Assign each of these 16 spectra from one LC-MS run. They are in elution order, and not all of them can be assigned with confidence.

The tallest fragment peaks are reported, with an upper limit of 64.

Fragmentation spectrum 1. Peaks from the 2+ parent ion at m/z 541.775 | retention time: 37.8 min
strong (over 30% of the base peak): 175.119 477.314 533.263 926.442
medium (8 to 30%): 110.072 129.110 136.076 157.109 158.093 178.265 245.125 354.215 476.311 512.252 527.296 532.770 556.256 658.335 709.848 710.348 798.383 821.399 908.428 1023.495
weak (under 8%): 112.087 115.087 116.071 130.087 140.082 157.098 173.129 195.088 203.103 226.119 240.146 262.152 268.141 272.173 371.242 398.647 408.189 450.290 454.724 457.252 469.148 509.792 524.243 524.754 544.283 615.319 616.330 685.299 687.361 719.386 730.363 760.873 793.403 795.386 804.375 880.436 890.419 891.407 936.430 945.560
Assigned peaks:
| m/z | ion |
|---|---|
| 175.119 | y1 +R |
| 262.152 | y2 +S |
| 556.256 | y4 +MY |
| 685.299 | y5 +E |
| 798.383 | y6 +I |
| 926.442 | y7 +Q |
| 527.296 | b4 |
| 658.335 | b5 +M |
| 821.399 | b6 +Y |
| 908.428 | b7 +S |
| 454.724 | b7++ |
| 157.109 | y1-H2O |
| 158.093 | y1-NH3 |
| 245.125 | y2-NH3 |
| 408.189 | y3-NH3 |
| 268.141 | b2-NH3 |
| 804.375 | b6-NH3 |
| 890.419 | b7-H2O |
| 891.407 | b7-NH3 |
| 793.403 | a6 |
| 880.436 | a7 |
| 532.770 | precursor-H2O++ |
| 533.263 | precursor-NH3++ |
| 112.087 | Imm-R-NH3 |
| 136.076 | Imm-Y |
Peptide: RQIEMYSR
How sure: 99%
Also possible: -
Formula: C45H75N15O14S
Theoretical neutral mass: 1081.5339 Da
Explained intensity: 59%
Organism: Rhizobium etli
Order not shown by the fragments: none

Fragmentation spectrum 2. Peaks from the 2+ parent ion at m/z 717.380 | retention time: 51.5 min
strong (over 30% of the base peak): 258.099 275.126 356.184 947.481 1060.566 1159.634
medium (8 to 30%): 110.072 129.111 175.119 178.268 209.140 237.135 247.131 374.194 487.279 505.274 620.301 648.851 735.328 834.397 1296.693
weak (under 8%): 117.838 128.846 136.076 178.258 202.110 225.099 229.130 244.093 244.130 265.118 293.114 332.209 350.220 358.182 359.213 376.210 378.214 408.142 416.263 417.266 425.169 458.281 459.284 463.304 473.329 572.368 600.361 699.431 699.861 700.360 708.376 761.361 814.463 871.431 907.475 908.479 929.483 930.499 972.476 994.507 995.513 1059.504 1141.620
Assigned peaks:
| m/z | ion |
|---|---|
| 175.119 | y1 +R |
| 505.274 | y5 |
| 620.301 | y6 +D |
| 735.328 | y7 +D |
| 834.397 | y8 +V |
| 947.481 | y9 +I |
| 1060.566 | y10 +L |
| 1159.634 | y11 +V |
| 1296.693 | y12 +H |
| 648.851 | y12++ |
| 275.126 | b2 +HH |
| 374.194 | b3 +V |
| 487.279 | b4 +L |
| 600.361 | b5 +I |
| 699.431 | b6 +V |
| 350.220 | b6++ |
| 814.463 | b7 +D |
| 929.483 | b8 +D |
| 229.130 | y2-NH3 |
| 1141.620 | y11-H2O |
| 356.184 | b3-H2O |
| 247.131 | a2 |
| 459.284 | a4 |
| 572.368 | a5 |
| 708.376 | precursor-H2O++ |
| 209.140 | internal HV-CO |
| 237.135 | internal HV |
| 244.130 | internal ATA |
| 463.304 | internal HVLI |
| 110.072 | Imm-H |
Peptide: HHVLIVDDSATAR
How sure: 99%
Also possible: -
Formula: C61H100N20O20
Theoretical neutral mass: 1432.7423 Da
Explained intensity: 77%
Organism: Rhizobium etli
Order not shown by the fragments: S9-A12

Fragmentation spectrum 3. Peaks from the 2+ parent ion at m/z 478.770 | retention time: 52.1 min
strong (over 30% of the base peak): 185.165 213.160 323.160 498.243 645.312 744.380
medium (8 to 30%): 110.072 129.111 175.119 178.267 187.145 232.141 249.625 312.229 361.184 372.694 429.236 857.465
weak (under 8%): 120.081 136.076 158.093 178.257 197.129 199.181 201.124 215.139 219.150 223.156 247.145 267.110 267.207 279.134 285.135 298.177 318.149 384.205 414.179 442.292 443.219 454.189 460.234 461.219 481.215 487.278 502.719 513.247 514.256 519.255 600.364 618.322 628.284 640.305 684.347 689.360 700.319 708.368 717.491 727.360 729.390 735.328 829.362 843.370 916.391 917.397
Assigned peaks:
| m/z | ion |
|---|---|
| 175.119 | y1 +R |
| 232.141 | y2 +G |
| 361.184 | y3 +E |
| 498.243 | y4 +H |
| 249.625 | y4++ |
| 645.312 | y5 +F |
| 323.160 | y5++ |
| 744.380 | y6 +V |
| 372.694 | y6++ |
| 857.465 | y7 +L |
| 429.236 | y7++ |
| 213.160 | b2 +VL |
| 312.229 | b3 +V |
| 158.093 | y1-NH3 |
| 481.215 | y4-NH3 |
| 628.284 | y5-NH3 |
| 727.360 | y6-NH3 |
| 185.165 | a2 |
| 219.150 | internal VF-CO |
| 247.145 | internal VF |
| 267.110 | internal HE |
| 285.135 | internal FH |
| 384.205 | internal VFH |
| 414.179 | internal FHE |
| 513.247 | internal VFHE |
| 110.072 | Imm-H |
| 120.081 | Imm-F |
Peptide: VLVFHEGR
How sure: 99%
Also possible: -
Formula: C44H69N13O11
Theoretical neutral mass: 955.5240 Da
Explained intensity: 80%
Organism: Rhizobium etli
Order not shown by the fragments: none

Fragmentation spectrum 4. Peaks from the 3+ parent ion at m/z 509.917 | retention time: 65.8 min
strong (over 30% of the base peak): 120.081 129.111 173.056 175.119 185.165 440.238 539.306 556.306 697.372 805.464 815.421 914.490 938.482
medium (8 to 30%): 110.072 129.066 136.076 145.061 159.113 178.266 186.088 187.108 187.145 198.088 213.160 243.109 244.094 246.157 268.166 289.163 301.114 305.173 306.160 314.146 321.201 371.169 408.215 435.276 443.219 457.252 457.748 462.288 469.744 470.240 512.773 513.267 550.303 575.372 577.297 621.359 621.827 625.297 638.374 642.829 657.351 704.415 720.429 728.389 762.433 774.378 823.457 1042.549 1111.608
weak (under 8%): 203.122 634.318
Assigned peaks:
| m/z | ion |
|---|---|
| 175.119 | y1 +R |
| 306.160 | y2 +M |
| 443.219 | y3 +H |
| 556.306 | y4 +L |
| 657.351 | y5 +T |
| 728.389 | y6 +A |
| 815.421 | y7 +S |
| 408.215 | y7++ |
| 914.490 | y8 +V |
| 457.748 | y8++ |
| 1042.549 | y9 +Q |
| 642.829 | y12++ +GGQ |
| 173.056 | b2 +DG |
| 244.094 | b3 +A |
| 301.114 | b4 +G |
| 512.773 | y9-H2O++ |
| 513.267 | y9-NH3++ |
| 577.297 | y10-NH3++ |
| 634.318 | y12-NH3++ |
| 145.061 | a2 |
| 186.088 | internal GAG |
| 243.109 | internal GGQ |
| 314.146 | internal GQQ |
| 371.169 | internal GGQQ |
| 110.072 | Imm-H |
Peptide: DGAGGQQVSATLHMR
How sure: 99%
Also possible: -
Formula: C61H102N22O22S
Theoretical neutral mass: 1526.7260 Da
Explained intensity: 41%
Organism: Rhizobium etli
Order not shown by the fragments: D1-G2, G5-Q6

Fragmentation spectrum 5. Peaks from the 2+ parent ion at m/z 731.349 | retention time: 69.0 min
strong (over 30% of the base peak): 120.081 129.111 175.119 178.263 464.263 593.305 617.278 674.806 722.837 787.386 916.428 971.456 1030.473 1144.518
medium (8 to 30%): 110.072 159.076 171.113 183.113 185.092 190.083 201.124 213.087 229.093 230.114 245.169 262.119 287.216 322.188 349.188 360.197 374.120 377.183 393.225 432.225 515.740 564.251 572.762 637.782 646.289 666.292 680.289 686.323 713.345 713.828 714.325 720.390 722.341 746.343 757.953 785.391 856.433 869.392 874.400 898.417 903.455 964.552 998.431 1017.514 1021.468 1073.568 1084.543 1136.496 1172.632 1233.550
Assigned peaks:
| m/z | ion |
|---|---|
| 175.119 | y1 +R |
| 322.188 | y2 +F |
| 393.225 | y3 +A |
| 464.263 | y4 +A |
| 593.305 | y5 +E |
| 787.386 | y7 +GH |
| 916.428 | y8 +E |
| 1030.473 | y9 +N |
| 515.740 | y9++ |
| 1144.518 | y10 +N |
| 572.762 | y10++ |
| 646.289 | y11++ +F |
| 674.806 | y12++ +G |
| 171.113 | b2 +LG |
| 432.225 | b4 +FN |
| 869.392 | b8 |
| 998.431 | b9 +E |
| 713.345 | y6-NH3 |
| 898.417 | y8-H2O |
| 564.251 | y10-NH3++ |
| 637.782 | y11-NH3++ |
| 666.292 | y12-NH3++ |
| 714.325 | b7-H2O |
| 722.341 | precursor-H2O++ |
| 722.837 | precursor-NH3++ |
| 229.093 | internal NN |
| 262.119 | internal FN |
| 110.072 | Imm-H |
| 120.081 | Imm-F |
Peptide: LGFNNEGHEAAFR
How sure: 99%
Also possible: -
Formula: C64H92N20O20
Theoretical neutral mass: 1460.6797 Da
Explained intensity: 55%
Organism: Rhizobium etli
Order not shown by the fragments: G7-H8
Likely co-fragmented peptide: SAAFLDAVSGTHER, charge 2, m/z 730.86; its peaks: b2 159.076, b3 230.114, b4 377.183, y6 686.323, y7 785.391, y8 856.433, y9 971.456, y10 1084.543

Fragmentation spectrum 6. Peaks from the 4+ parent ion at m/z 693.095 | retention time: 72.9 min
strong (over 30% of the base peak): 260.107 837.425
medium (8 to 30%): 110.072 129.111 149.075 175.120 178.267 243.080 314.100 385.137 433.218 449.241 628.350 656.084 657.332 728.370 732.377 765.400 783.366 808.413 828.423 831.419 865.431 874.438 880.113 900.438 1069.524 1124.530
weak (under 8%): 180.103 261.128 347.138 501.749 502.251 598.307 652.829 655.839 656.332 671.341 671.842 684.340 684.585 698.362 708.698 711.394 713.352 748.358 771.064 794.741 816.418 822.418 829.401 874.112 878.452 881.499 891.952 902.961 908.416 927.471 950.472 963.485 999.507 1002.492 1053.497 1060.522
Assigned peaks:
| m/z | ion |
|---|---|
| 175.120 | y1 +R |
| 657.332 | y6 |
| 728.370 | y7 +A |
| 865.431 | y8 +H |
| 433.218 | y8++ |
| 1002.492 | y9 +H |
| 501.749 | y9++ |
| 748.358 | y14++ |
| 902.961 | y17++ +PVL |
| 708.698 | y19+++ +YR |
| 732.377 | y20+++ +A |
| 765.400 | y21+++ +V |
| 808.413 | y22+++ +E |
| 837.425 | y23+++ +S |
| 880.113 | y24+++ +Q |
| 260.107 | b2 +MQ |
| 347.138 | b3 +S |
| 243.080 | b2-NH3 |
| 110.072 | Imm-H |
| 502.251 | y9++ isotope |
Peptide: MQSEVAYRPVLGTAYTHHAGQAPER
How sure: 99%
Also possible: -
Formula: C120H185N37O37S
Theoretical neutral mass: 2768.3453 Da
Explained intensity: 51%
Organism: Rhizobium etli
Order not shown by the fragments: Y7-R8, P9-L11, G12-T16, G20-E24

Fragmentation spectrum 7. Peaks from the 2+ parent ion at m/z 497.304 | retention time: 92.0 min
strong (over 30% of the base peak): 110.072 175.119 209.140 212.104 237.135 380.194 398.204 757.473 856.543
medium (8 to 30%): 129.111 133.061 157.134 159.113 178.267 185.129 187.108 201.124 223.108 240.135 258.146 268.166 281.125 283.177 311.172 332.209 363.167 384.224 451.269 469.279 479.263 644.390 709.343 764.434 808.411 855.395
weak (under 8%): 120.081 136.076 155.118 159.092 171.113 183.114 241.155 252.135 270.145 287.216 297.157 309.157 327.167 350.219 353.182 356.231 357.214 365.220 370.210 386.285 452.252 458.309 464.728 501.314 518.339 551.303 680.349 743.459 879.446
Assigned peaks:
| m/z | ion |
|---|---|
| 175.119 | y1 +R |
| 458.309 | y4 +LAV |
| 644.390 | y5 +W |
| 757.473 | y6 +I |
| 856.543 | y7 +V |
| 237.135 | b2 +HV |
| 350.219 | b3 +I |
| 332.209 | b3-H2O |
| 209.140 | a2 |
| 110.072 | Imm-H |
| 159.092 | Imm-W |
Peptide: HVIWLAVR
How sure: 98%
Also possible: -
Formula: C48H76N14O9
Theoretical neutral mass: 992.5920 Da
Explained intensity: 34%
Organism: Rhizobium etli
Order not shown by the fragments: L5-V7

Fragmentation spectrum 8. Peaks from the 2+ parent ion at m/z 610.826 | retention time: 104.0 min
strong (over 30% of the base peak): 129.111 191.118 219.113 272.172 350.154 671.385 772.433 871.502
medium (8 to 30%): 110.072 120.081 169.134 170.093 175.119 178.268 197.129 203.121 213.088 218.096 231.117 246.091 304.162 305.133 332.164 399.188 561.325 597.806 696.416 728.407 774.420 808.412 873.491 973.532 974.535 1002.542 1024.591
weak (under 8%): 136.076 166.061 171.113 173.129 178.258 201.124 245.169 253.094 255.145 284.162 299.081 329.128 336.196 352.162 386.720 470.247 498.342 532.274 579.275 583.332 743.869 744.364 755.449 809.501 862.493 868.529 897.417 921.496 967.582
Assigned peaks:
| m/z | ion |
|---|---|
| 175.119 | y1 +R |
| 671.385 | y7 |
| 336.196 | y7++ |
| 772.433 | y8 +T |
| 386.720 | y8++ |
| 871.502 | y9 +V |
| 1002.542 | y10 +M |
| 219.113 | b2 +AF |
| 350.154 | b3 +M |
| 191.118 | a2 |
| 171.113 | internal GI |
| 173.129 | internal VT-CO |
| 201.124 | internal VT |
| 203.121 | internal MV-CO |
| 231.117 | internal MV |
| 332.164 | internal MVT |
| 120.081 | Imm-F |
Peptide: AFMVTPTAGGIR
How sure: 90%
Also possible: -
Formula: C54H89N15O15S
Theoretical neutral mass: 1219.6383 Da
Explained intensity: 51%
Organism: Rhizobium etli
Order not shown by the fragments: A1-F2, P6-I11

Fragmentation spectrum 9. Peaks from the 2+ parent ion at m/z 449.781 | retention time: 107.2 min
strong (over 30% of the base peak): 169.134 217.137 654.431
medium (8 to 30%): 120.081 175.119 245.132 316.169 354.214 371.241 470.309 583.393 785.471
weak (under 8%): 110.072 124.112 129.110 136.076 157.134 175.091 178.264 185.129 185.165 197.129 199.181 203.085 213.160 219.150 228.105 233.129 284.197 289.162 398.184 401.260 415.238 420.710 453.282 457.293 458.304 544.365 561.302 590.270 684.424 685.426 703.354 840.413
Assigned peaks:
| m/z | ion |
|---|---|
| 175.119 | y1 +R |
| 371.241 | y3 +PV |
| 470.309 | y4 +V |
| 583.393 | y5 +L |
| 654.431 | y6 +A |
| 785.471 | y7 +M |
| 245.132 | b2 +LM |
| 316.169 | b3 +A |
| 354.214 | y3-NH3 |
| 453.282 | y4-NH3 |
| 217.137 | a2 |
| 157.134 | internal AL-CO |
| 169.134 | internal VP-CO |
| 175.091 | internal MA-CO |
| 185.129 | internal AL |
| 185.165 | internal LV-CO |
| 197.129 | internal VP |
| 203.085 | internal MA |
| 213.160 | internal LV |
| 284.197 | internal ALV |
| 415.238 | internal MALV |
Peptide: LMALVPVR
How sure: 99%
Also possible: -
Formula: C41H75N11O9S
Theoretical neutral mass: 897.5470 Da
Explained intensity: 85%
Organism: Rhizobium etli
Order not shown by the fragments: P6-V7

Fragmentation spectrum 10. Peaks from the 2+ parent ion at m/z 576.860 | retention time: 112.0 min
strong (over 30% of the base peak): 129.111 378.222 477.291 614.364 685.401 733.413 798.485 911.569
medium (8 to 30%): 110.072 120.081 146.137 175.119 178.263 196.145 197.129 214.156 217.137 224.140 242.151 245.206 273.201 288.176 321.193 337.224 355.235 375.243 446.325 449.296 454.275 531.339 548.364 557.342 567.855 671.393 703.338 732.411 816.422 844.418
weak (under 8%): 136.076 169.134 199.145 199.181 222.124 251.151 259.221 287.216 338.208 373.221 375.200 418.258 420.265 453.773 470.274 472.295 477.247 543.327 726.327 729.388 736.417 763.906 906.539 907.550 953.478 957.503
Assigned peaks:
| m/z | ion |
|---|---|
| 175.119 | y1 +R |
| 557.342 | y5 |
| 614.364 | y6 +G |
| 685.401 | y7 +A |
| 798.485 | y8 +I |
| 911.569 | y9 +L |
| 242.151 | b2 +QI |
| 355.235 | b3 +L |
| 224.140 | b2-H2O |
| 337.224 | b3-H2O |
| 338.208 | b3-NH3 |
| 214.156 | a2 |
| 567.855 | precursor-H2O++ |
Peptide: QILIAGPTALR
How sure: 99%
Also possible: -
Formula: C52H93N15O14
Theoretical neutral mass: 1151.7026 Da
Explained intensity: 35%
Organism: Rhizobium etli
Order not shown by the fragments: Q1-I2, P7-L10

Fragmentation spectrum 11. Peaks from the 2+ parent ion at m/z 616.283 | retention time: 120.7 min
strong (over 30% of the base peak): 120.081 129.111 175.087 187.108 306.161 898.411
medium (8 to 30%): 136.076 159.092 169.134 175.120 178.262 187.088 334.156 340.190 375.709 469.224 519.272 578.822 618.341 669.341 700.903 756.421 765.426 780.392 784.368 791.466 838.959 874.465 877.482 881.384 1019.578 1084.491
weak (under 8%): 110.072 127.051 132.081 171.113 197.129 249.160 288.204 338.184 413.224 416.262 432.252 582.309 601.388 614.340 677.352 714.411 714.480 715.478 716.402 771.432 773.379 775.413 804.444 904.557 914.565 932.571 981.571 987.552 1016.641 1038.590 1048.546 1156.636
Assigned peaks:
| m/z | ion |
|---|---|
| 175.120 | y1 +R |
| 338.184 | y2 +Y |
| 469.224 | y3 +M |
| 582.309 | y4 +I |
| 669.341 | y5 +S |
| 784.368 | y6 +D |
| 898.411 | y7 +N |
| 1084.491 | y8 +W |
| 334.156 | b2 +FW |
| 881.384 | y7-NH3 |
| 306.161 | a2 |
| 120.081 | Imm-F |
| 136.076 | Imm-Y |
| 159.092 | Imm-W |
Peptide: FWNDSIMYR
How sure: 99%
Also possible: -
Formula: C57H78N14O15S
Theoretical neutral mass: 1230.5492 Da
Explained intensity: 38%
Organism: Rhizobium etli
Order not shown by the fragments: none

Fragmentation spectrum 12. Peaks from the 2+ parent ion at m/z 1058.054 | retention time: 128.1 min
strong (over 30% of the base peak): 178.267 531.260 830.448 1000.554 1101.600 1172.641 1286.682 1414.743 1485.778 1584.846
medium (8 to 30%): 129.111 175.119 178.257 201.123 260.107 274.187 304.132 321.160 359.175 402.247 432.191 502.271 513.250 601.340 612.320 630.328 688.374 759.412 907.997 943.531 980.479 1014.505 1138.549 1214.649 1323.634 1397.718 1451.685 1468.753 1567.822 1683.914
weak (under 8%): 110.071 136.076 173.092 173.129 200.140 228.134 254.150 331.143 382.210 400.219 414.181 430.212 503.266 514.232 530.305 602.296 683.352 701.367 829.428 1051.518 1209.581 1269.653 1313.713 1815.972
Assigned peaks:
| m/z | ion |
|---|---|
| 175.119 | y1 +R |
| 274.187 | y2 +V |
| 402.247 | y3 +Q |
| 530.305 | y4 +Q |
| 601.340 | y5 +A |
| 688.374 | y6 +S |
| 759.412 | y7 +A |
| 830.448 | y8 +A |
| 943.531 | y9 +I |
| 1000.554 | y10 +G |
| 1101.600 | y11 +T |
| 1172.641 | y12 +A |
| 1286.682 | y13 +N |
| 1414.743 | y14 +Q |
| 1485.778 | y15 +A |
| 1584.846 | y16 +V |
| 1683.914 | y17 +V |
| 173.092 | b2 +TA |
| 304.132 | b3 +M |
| 432.191 | b4 +Q |
| 531.260 | b5 +V |
| 630.328 | b6 +V |
| 701.367 | b7 +A |
| 829.428 | b8 +Q |
| 1014.505 | b10 +NA |
| 1269.653 | y13-NH3 |
| 1397.718 | y14-NH3 |
| 1468.753 | y15-NH3 |
| 1567.822 | y16-NH3 |
| 414.181 | b4-H2O |
| 513.250 | b5-H2O |
| 514.232 | b5-NH3 |
| 612.320 | b6-H2O |
| 683.352 | b7-H2O |
| 503.266 | a5 |
| 200.140 | internal QV-CO |
| 228.134 | internal QV |
| 260.107 | internal MQ |
| 331.143 | internal AMQ |
| 359.175 | internal MQV |
| 430.212 | internal AMQV |
Peptide: TAMQVVAQNATGIAASAQQVR
How sure: 99%
Also possible: -
Formula: C87H151N29O30S
Theoretical neutral mass: 2114.0902 Da
Explained intensity: 75%
Organism: Rhizobium etli
Order not shown by the fragments: T1-A2

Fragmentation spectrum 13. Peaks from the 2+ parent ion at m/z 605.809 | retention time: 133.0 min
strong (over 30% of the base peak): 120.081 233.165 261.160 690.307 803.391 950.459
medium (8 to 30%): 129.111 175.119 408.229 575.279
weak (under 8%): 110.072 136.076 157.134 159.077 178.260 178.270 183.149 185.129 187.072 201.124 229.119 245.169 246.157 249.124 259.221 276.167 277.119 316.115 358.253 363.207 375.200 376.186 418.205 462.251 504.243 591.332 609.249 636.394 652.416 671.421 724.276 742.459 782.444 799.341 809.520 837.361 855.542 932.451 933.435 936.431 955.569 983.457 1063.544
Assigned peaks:
| m/z | ion |
|---|---|
| 175.119 | y1 +R |
| 246.157 | y2 +A |
| 375.200 | y3 +E |
| 504.243 | y4 +E |
| 575.279 | y5 +A |
| 690.307 | y6 +D |
| 803.391 | y7 +L |
| 950.459 | y8 +F |
| 1063.544 | y9 +I |
| 261.160 | b2 +FI |
| 408.229 | b3 +F |
| 932.451 | y8-H2O |
| 933.435 | y8-NH3 |
| 233.165 | a2 |
| 159.077 | internal DA-CO |
| 187.072 | internal DA |
| 201.124 | internal LD-CO |
| 229.119 | internal LD |
| 316.115 | internal DAE |
| 376.186 | internal FLD |
| 120.081 | Imm-F |
Peptide: FIFLDAEEAR
How sure: 55%
Also possible: FLFLDAEEAR 40%
I/L variants: identical fragment masses.

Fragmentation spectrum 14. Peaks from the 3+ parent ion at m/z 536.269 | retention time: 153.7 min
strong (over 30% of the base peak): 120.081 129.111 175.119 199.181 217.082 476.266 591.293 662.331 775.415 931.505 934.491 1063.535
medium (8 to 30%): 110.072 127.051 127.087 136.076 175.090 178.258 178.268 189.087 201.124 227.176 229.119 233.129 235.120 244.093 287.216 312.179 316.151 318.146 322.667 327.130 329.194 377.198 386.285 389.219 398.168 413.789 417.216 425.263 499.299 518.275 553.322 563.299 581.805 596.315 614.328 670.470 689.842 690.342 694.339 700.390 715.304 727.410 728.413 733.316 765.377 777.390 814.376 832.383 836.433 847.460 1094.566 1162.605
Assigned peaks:
| m/z | ion |
|---|---|
| 175.119 | y1 +R |
| 377.198 | y3 +MA |
| 476.266 | y4 +V |
| 591.293 | y5 +D |
| 662.331 | y6 +A |
| 775.415 | y7 +I |
| 931.505 | y9 +GV |
| 1094.566 | y10 +Y |
| 596.315 | y11++ +P |
| 244.093 | b3 +GDA |
| 733.316 | b8 |
| 832.383 | b9 +V |
| 322.667 | y6-H2O++ |
| 327.130 | b4-H2O |
| 398.168 | b5-H2O |
| 715.304 | b8-H2O |
| 814.376 | b9-H2O |
| 318.146 | internal PYG |
| 417.216 | internal PYGV |
| 136.076 | Imm-Y |
Peptide: GDATAPYGVIADVMAR
How sure: 99%
Also possible: -
Formula: C69H111N19O23S
Theoretical neutral mass: 1605.7821 Da
Explained intensity: 38%
Organism: Rhizobium etli
Order not shown by the fragments: G1-A3, T4-A5, M14-A15
Likely co-fragmented peptide: ILSEVESFFQIHR, charge 3, m/z 535.62; its peaks: b2 227.176, y2 312.179, y3 425.263, y4 553.322, y5 700.390, y6 847.460, y7 934.491, y8 1063.535, y9 1162.605

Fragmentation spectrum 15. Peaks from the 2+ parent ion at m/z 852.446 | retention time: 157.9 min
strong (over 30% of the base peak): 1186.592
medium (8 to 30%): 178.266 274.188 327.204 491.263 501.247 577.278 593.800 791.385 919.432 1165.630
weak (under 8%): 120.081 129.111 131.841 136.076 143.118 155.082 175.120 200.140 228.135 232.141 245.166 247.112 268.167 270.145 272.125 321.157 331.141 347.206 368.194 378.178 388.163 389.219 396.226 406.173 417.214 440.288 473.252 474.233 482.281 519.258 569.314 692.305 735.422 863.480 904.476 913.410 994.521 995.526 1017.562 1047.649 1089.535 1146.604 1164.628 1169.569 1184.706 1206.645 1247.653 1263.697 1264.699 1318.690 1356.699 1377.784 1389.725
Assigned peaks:
| m/z | ion |
|---|---|
| 175.120 | y1 +R |
| 347.206 | y3 +AT |
| 791.385 | y7 |
| 904.476 | y8 +L |
| 1017.562 | y9 +I |
| 1146.604 | y10 +E |
| 1247.653 | y11 +T |
| 1318.690 | y12 +A |
| 1389.725 | y13 +A |
| 368.194 | b5-H2O |
Peptide: GGSIAATEILSEIDATR
How sure: 85%
Also possible: -
Formula: C71H122N20O28
Theoretical neutral mass: 1702.8737 Da
Explained intensity: 13%
Organism: Rhizobium etli
Order not shown by the fragments: G1-I4, S11-D14, A15-T16
Likely co-fragmented peptide: GSGFGIPGIQVDGMDVR, charge 2, m/z 852.92; its peaks: y2 274.188, y3 389.219, b5 406.173, b6 519.258, y5 577.278, y6 692.305, y8 919.432, y10 1089.535, y11 1186.592, y13 1356.699

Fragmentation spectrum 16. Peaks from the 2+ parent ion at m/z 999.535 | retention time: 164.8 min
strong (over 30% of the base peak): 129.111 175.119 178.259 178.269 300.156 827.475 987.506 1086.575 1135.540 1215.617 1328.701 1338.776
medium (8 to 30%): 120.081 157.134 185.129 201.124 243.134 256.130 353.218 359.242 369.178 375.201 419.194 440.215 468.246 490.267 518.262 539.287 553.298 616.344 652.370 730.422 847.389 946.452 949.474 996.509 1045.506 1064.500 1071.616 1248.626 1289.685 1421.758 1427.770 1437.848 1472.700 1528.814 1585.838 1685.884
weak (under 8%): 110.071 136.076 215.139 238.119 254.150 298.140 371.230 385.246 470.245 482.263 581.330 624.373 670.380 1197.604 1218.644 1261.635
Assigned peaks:
| m/z | ion |
|---|---|
| 175.119 | y1 +R |
| 359.242 | y3 +AL |
| 730.422 | y7 |
| 827.475 | y8 +P |
| 987.506 | y9 +C[+57.0215] |
| 1086.575 | y10 +V |
| 1215.617 | y11 +E |
| 1328.701 | y12 +L |
| 1427.770 | y13 +V |
| 1528.814 | y14 +T |
| 1585.838 | y15 +G |
| 185.129 | b2 +LA |
| 300.156 | b3 +D |
| 670.380 | b7 |
| 1197.604 | y11-H2O |
| 553.298 | b6-H2O |
| 652.370 | b7-H2O |
| 157.134 | a2 |
| 201.124 | internal TV |
| 215.139 | internal LE-CO |
| 243.134 | internal LE |
| 371.230 | internal LGTV |
Peptide: LADLGTVLEVC[+57.0215]PGSNIALR
How sure: 99%
Also possible: -
Formula: C86H148N24O28S
Theoretical neutral mass: 1997.0616 Da
Explained intensity: 50%
Organism: Rhizobium etli
Order not shown by the fragments: L1-A2, G13-I16, A17-L18

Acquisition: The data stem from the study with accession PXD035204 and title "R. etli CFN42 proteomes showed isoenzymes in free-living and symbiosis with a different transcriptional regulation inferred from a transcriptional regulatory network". Species sampled: Rhizobium etli CFN 42. Comparative proteomics of Rhizobium etli CFN42 grown free-living for 6 h in ammonium-succinate minimal medium versus bacteroids isolated from Phaseolus vulgaris nodules at 18 days post-inoculation. Protein profiles were used to identify condition-specific isoenzymes and to infer transcriptional regulatory networks for each state. Cells lysed in urea/CHAPS, reduced, alkylated with IAA, ethanol-precipitated, lysines chemically acetylated, trypsin-digested, SDC removed; nano-LC-MS/MS on Orbitrap, MaxQuant label-free identification. The sample: strain: CFN42; material: free-living cells; setting: free-living culture; time: 6 h growth; medium: minimal medium with ammonium chloride and succinate. Proteins were cut into peptides with trypsin. For these measurements the instrument was LTQ and fragmentation was done by HCD.